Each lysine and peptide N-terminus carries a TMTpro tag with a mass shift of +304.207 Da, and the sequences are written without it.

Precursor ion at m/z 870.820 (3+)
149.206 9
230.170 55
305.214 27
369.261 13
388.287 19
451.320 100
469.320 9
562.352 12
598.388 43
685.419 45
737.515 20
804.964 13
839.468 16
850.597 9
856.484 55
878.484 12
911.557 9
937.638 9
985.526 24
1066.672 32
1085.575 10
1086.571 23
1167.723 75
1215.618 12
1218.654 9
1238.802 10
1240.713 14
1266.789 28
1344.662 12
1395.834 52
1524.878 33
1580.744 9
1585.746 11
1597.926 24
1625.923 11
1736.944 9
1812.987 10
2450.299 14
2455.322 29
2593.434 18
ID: KLSETVEETEGNSFK
How sure: firm, 99%
Formula: C96[13C]21H191N21[15N]6O38 | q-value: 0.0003 | Protein's organism: Mus musculus | Precursor neutral mass: 2609.438 Da
Matched peaks: 305.214: whole tag, 369.261: b1++, 451.320: y1, 469.320: b3++, 598.388: y2, 685.419: y3, 737.515: b1, 850.597: b2, 856.484: y5, 937.638: b3, 985.526: y6, 1066.672: b4, 1086.571: y7, 1167.723: b5, 1215.618: y8, 1238.802: a6, 1266.789: b6, 1344.662: y9, 1395.834: b7, 1524.878: b8, 1597.926: a9, 1625.923: b9, 1736.944: b10-H2O

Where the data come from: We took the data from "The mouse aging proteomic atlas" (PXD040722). In terms of species, the sample is from Mus musculus. Experimental condition: strain: C57BL/6J; genotype: wild type; mixed in run: ages 6, 15, 24 and 30 months. Cleavage enzyme: trypsin. The instrument was Orbitrap Fusion Lumos.